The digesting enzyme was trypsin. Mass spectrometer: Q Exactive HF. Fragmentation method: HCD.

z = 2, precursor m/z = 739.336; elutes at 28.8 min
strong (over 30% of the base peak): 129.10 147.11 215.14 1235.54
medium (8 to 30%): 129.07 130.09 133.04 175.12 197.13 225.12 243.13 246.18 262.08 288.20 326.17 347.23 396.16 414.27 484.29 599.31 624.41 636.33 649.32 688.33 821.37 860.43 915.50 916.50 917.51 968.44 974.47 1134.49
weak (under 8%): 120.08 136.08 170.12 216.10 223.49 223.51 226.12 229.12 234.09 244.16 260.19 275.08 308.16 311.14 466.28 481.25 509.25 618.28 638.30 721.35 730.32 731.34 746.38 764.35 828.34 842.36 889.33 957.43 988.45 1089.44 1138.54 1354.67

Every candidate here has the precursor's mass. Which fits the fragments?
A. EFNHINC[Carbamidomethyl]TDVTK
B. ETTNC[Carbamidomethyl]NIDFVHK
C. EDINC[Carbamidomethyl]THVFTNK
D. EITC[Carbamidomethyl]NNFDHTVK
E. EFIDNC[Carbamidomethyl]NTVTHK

Option D: EITC[Carbamidomethyl]NNFDHTVK. Looking at matched b and y ions, we get 2 for A, 1 for B, 1 for C, 12 for D and 2 for E.

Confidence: 0.99
Fragment matches:
m/z 120.08: imm(F)
m/z 129.10: y1-H2O
m/z 130.09: y1-NH3
m/z 133.04: imm(C(cam))
m/z 147.11: y1
m/z 215.14: a2
m/z 225.12: b2-H2O
m/z 234.09: int. TC[Carbamidomethyl]-CO
m/z 243.13: b2
m/z 246.18: y2
m/z 262.08: int. TC[Carbamidomethyl]
m/z 275.08: int. C[Carbamidomethyl]N
m/z 326.17: b3-H2O
m/z 347.23: y3
m/z 466.28: y4-H2O
m/z 484.29: y4
m/z 599.31: y5
m/z 618.28: y10++
m/z 746.38: y6
m/z 860.43: y7
m/z 957.43: y8-NH3
m/z 974.47: y8
m/z 1134.49: y9
m/z 1235.54: y10